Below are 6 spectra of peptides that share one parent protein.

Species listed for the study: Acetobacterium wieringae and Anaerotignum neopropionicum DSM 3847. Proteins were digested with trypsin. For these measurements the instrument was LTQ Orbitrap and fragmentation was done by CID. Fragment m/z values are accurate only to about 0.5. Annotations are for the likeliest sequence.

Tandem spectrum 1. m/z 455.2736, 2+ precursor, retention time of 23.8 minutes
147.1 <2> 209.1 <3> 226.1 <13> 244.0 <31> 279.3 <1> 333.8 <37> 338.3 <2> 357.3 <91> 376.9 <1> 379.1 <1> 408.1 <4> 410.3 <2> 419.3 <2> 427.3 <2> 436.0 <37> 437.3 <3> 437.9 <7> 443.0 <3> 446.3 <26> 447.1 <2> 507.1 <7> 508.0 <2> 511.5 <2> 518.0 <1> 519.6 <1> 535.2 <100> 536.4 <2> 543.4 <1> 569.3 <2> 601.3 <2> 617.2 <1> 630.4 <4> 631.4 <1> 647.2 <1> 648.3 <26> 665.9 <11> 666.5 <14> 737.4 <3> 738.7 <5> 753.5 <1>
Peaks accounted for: 357.3 is y3, 569.3 is y5, 666.5 is y6, 333.8 is y6²⁺, 437.3 is b4-NH3, 535.2 is b5-H2O, 648.3 is b6-H2O, 226.1 is b2-H2O or y2-H2O, 244.0 is b2 or y2, 446.3 is precursor-H2O²⁺
Match: ENPIVIPK (near certain)

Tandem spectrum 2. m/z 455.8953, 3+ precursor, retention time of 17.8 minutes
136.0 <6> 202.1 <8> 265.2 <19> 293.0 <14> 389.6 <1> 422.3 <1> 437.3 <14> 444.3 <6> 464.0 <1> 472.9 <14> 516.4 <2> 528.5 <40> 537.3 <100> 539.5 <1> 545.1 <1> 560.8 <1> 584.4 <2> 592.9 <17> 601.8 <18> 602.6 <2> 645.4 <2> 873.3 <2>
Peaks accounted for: 202.1 is y3²⁺, 645.4 is y5, 437.3 is y7²⁺, 472.9 is y8²⁺, 537.3 is y9²⁺, 293.0 is b2, 528.5 is y9-H2O²⁺, 592.9 is y10-H2O²⁺, 265.2 is a2
Match: YEEAPMEIQKK (near certain)

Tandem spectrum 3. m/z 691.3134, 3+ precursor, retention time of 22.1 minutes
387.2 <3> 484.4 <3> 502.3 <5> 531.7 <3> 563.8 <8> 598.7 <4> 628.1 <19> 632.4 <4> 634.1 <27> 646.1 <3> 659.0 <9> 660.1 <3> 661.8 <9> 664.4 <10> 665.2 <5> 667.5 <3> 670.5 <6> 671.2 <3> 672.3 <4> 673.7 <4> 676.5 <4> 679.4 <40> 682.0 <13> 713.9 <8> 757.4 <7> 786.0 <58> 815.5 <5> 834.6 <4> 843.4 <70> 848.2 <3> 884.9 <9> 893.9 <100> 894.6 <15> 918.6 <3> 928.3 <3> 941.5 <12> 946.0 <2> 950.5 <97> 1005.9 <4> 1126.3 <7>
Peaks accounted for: 815.5 is y7, 563.8 is y10²⁺, 632.4 is y11²⁺, 713.9 is y12²⁺, 757.4 is y13²⁺, 786.0 is y14²⁺, 843.4 is y15²⁺, 893.9 is y16²⁺, 950.5 is y17²⁺, 634.1 is y17³⁺, 387.2 is b4, 502.3 is b5, 646.1 is b7, 884.9 is y16-H2O²⁺, 941.5 is y17-H2O²⁺, 661.8 is y18-H2O³⁺, 484.4 is b5-H2O, 628.1 is y17-H2O³⁺ or b7-H2O
Match: ATLTDGSYHPVDSSEM(ox)AFK (near certain)

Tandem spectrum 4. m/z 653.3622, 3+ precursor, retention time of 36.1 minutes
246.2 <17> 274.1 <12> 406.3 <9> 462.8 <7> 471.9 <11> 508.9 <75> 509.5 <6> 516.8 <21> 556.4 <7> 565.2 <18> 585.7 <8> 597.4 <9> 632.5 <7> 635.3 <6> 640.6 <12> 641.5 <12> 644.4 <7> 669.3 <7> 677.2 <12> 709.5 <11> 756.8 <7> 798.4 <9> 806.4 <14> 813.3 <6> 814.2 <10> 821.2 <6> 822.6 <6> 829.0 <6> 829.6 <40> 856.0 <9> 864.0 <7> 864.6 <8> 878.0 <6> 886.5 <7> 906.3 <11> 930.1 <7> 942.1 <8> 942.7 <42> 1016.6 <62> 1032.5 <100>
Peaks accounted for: 246.2 is y4²⁺, 677.2 is y5, 806.4 is y6, 1016.6 is y8, 508.9 is y8²⁺, 565.2 is y9²⁺, 822.6 is y14²⁺, 829.6 is b8, 942.7 is b9, 471.9 is b9²⁺, 641.5 is b12²⁺, 798.4 is b14²⁺, 856.0 is b15²⁺, 556.4 is y9-H2O²⁺, 406.3 is b8-H2O²⁺, 462.8 is b9-H2O²⁺, 632.5 is b12-H2O²⁺, 906.3 is b16²⁺ or y16-H2O²⁺
Match: KVSINTSVLPIEWQDTK (near certain)

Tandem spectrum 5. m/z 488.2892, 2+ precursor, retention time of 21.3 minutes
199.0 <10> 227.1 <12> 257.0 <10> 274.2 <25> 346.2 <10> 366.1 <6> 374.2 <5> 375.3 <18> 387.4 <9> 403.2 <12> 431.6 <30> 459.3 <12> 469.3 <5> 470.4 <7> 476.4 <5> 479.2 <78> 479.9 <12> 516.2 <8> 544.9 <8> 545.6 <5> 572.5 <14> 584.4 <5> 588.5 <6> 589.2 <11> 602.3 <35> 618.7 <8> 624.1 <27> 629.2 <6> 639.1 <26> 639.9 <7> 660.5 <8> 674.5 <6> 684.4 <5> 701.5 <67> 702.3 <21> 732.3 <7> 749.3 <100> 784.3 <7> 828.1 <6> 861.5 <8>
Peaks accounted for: 274.2 is y2, 387.4 is y3, 602.3 is y5, 749.3 is y6, 375.3 is y6²⁺, 227.1 is b2, 374.2 is b3, 589.2 is b5, 257.0 is y2-NH3, 470.4 is y4-H2O, 584.4 is y5-H2O, 732.3 is y6-NH3, 684.4 is b6-H2O, 784.3 is b7-NH3, 346.2 is a3, 479.2 is precursor-H2O²⁺
Match: LLM(ox)NTLVR (near certain)

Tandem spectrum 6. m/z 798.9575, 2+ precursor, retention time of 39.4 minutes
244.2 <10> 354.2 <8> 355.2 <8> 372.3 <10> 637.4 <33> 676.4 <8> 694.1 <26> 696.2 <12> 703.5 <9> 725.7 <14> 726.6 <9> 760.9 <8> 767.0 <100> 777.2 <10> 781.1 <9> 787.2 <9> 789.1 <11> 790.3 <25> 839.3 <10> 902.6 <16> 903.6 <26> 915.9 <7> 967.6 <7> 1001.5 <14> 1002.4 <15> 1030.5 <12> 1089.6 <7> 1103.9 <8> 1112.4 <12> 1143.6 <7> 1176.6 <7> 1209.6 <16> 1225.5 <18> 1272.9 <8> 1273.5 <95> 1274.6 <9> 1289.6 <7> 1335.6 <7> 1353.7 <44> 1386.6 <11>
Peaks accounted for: 244.2 is y2, 372.3 is y3, 703.5 is y6, 790.3 is y7, 903.6 is y8, 1002.4 is y9, 1089.6 is y10, 1176.6 is y11, 1273.5 is y12, 637.4 is y12²⁺, 1386.6 is y13, 1112.4 is b11, 1225.5 is b12, 1353.7 is b13, 676.4 is b7-H2O, 1335.6 is b13-H2O, 694.1 is b7 or y13²⁺, 1274.6 is y12 iso1
Match: LPLPSSVLSM(ox)AIQPK (near certain)

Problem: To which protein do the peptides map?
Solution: Elongation factor G (fusA_1, A0A136WF04, Anaerotignum neopropionicum).

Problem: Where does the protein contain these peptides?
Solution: KVSINTSVLPIEWQDTK (59-75), LLMNTLVR (266-273), ENPIVIPK (388-395), LPLPSSVLSMAIQPK (396-410), ATLTDGSYHPVDSSEMAFK (560-578), YEEAPMEIQKK (671-681).

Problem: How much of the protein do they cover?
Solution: 78 of 692 residues (11%).